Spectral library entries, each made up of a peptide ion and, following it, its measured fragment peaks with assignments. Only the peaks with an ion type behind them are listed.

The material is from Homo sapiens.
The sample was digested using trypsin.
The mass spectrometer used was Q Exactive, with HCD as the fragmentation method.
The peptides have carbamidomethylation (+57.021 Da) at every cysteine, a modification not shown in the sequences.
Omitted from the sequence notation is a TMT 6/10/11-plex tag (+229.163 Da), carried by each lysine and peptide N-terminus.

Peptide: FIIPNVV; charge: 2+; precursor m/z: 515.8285
184.11,4 [int PN-CO] 212.10,27 [int PN] 217.15,4 [y2] 230.17,17 [cleaved tag] 311.17,3 [int PNV]
349.24,9 [a1] 377.24,48 [b1] 462.33,14 [a2] 490.32,100 [b2] 575.41,12 [a3]
603.41,100 [b3] 786.51,7 [a5] 814.50,25 [b5]
Certainty: probable, 85%